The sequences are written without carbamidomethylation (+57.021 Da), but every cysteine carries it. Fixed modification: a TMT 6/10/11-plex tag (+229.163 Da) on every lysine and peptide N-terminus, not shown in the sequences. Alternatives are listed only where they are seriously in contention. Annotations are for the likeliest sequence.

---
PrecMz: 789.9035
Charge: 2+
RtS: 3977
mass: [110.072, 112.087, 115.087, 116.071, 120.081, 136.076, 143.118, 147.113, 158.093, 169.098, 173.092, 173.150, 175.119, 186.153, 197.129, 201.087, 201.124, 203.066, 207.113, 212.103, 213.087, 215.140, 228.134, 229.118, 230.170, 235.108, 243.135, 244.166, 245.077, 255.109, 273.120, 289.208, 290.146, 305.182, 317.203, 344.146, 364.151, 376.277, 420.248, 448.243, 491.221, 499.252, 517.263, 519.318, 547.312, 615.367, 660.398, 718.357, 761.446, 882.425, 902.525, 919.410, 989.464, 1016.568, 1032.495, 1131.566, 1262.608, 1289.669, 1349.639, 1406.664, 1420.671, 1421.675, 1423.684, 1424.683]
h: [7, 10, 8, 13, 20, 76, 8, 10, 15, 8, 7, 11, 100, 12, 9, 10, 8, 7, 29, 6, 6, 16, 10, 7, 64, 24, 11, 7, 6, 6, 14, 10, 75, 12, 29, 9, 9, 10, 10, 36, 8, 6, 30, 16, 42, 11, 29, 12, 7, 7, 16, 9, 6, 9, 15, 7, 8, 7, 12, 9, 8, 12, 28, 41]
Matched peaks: 175.119 (y1), 290.146 (y2), 919.410 (y8), 1032.495 (y9), 1131.566 (y10), 1262.608 (y11), 317.203 (b1), 448.243 (b2), 547.312 (b3), 660.398 (b4), 902.525 (b6), 1016.568 (b7), 1289.669 (b10), 158.093 (y1-NH3), 273.120 (y2-NH3), 289.208 (a1), 420.248 (a2), 519.318 (a3), 203.066 (internal SD), 215.140 (internal LE-CO), 228.134 (internal LN), 243.135 (internal LE), 112.087 (immonium R-NH3), 230.170 (cleaved tag)
Peptide matches:
  SMVLELNASDDR - 99%
Calculated monoisotopic mass: 1577.7922 Da
Mass error: +0.1 ppm
Backbone bonds with an ion: 8 of 11
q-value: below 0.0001
Protein: Activator 1 subunit 5 (RfC3, Q9VKW3)
Position in protein: 76-87
Organism: Drosophila melanogaster
Measured neutral mass: 1577.792 Da
Order not fixed by the main ion series: E5-L6, A8-D10

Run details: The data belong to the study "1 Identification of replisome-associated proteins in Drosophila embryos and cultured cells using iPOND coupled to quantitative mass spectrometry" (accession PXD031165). Material from Drosophila melanogaster was analysed. Proteins were proteolysed with trypsin. Spectra were acquired by HCD fragmentation.